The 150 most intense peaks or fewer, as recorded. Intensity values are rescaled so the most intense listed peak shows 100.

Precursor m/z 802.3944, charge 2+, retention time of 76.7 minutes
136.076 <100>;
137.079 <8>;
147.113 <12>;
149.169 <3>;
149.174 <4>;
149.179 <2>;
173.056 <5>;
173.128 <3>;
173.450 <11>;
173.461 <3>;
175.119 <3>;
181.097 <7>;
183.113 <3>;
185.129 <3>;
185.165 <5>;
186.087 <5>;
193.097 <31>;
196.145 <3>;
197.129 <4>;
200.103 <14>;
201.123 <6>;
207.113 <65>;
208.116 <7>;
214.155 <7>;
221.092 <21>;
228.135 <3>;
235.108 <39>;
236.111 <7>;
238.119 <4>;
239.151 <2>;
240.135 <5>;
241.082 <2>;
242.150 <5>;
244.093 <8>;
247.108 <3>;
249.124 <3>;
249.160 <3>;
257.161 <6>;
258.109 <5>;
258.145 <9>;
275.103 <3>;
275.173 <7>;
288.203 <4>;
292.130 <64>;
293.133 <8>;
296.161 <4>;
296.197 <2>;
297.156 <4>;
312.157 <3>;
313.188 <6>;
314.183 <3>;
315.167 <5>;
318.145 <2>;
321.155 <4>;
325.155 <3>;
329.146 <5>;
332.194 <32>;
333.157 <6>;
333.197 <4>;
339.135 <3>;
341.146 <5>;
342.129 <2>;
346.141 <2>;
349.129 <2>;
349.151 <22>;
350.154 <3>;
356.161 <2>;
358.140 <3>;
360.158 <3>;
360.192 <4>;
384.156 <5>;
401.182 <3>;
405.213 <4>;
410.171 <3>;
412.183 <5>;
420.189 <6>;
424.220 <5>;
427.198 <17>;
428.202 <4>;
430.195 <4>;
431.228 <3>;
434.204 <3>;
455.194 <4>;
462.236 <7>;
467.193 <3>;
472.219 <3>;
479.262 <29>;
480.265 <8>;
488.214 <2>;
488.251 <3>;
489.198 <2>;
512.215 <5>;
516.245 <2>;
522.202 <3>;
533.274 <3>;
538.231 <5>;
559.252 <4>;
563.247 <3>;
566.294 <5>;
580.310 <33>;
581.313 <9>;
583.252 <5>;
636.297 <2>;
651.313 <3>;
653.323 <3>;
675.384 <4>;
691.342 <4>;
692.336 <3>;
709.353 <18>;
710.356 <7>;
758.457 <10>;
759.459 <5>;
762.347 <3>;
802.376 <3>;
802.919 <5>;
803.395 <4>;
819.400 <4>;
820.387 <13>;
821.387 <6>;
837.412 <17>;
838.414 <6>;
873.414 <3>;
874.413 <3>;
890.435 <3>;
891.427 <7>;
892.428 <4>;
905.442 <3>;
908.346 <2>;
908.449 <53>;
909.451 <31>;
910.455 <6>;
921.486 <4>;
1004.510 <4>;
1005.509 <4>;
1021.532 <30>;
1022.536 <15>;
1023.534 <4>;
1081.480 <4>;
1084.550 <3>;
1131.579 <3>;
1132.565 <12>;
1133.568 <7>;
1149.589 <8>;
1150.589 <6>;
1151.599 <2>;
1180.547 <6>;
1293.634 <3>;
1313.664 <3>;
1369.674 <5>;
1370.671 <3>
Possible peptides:
#1 AYGYQIAQETFGQK, probability 99%
Calculated mass: 1602.7678 Da
Error: +4.0 ppm
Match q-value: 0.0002
From protein: Thymidylate synthase (thyA, Q8RGP6)
Residues: 108-121
Species: Fusobacterium nucleatum
Measured neutral mass: 1602.774 Da
Residues the ladder does not order: A1-Y2
Labelled peaks: 136.076 Y immonium, 137.079 Y immonium isotope, 147.113 y1, 185.129 IA internal, 186.087 GQ internal, 193.097 YG-28 internal, 200.103 AQ internal, 207.113 a2, 208.116 a2 isotope, 214.155 QI-28 internal, 221.092 YG internal, 235.108 b2, 236.111 b2 isotope, 242.150 QI internal, 249.124 TF internal, 257.161 y2-18, 258.109 QE internal, 258.145 y2-17, 275.173 y2, 292.130 b3, 293.133 b3 isotope, 313.188 QIA internal, 314.183 y3-18, 315.167 y3-17, 329.146 AQE internal, 332.194 y3, 333.157 FGQ internal, 333.197 y3 isotope, 349.151 GYQ internal, 350.154 GYQ internal isotope, 384.156 YGY internal, 405.213 YQI internal, 427.198 a4, 428.202 a4 isotope, 430.195 AQET internal, 434.204 TFGQ internal, 455.194 b4, 462.236 y4-17, 479.262 y4, 480.265 y4 isotope, 512.215 YGYQ internal, 566.294 y10-18^2, 580.310 y5, 581.313 y5 isotope, 583.252 b5, 691.342 y6-18, 709.353 y6, 710.356 y6 isotope, 819.400 y7-18, 820.387 y7-17, 821.387 y7-17 isotope, 837.412 y7, 838.414 y7 isotope, 890.435 y8-18, 891.427 y8-17, 892.428 y8-17 isotope, 908.449 y8, 909.451 y8 isotope, 910.455 y8 2nd isotope, 1004.510 y9-17, 1005.509 y9-17 isotope, 1021.532 y9, 1022.536 y9 isotope, 1023.534 y9 2nd isotope, 1131.579 y10-18, 1132.565 y10-17, 1133.568 y10-17 isotope, 1149.589 y10, 1150.589 y10 isotope, 1151.599 y10 2nd isotope, 1369.674 y12, 1370.671 y12 isotope

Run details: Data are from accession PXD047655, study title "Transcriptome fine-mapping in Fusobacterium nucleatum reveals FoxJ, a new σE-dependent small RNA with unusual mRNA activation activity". Material from Fusobacterium nucleatum subsp. nucleatum ATCC 23726 was analysed. The sample: strain: ATCC 23726; material: cells; genome: NZ_CP028109.1. Enzymatic digestion was performed using trypsin. Fragmentation: HCD; instrument: Orbitrap Fusion.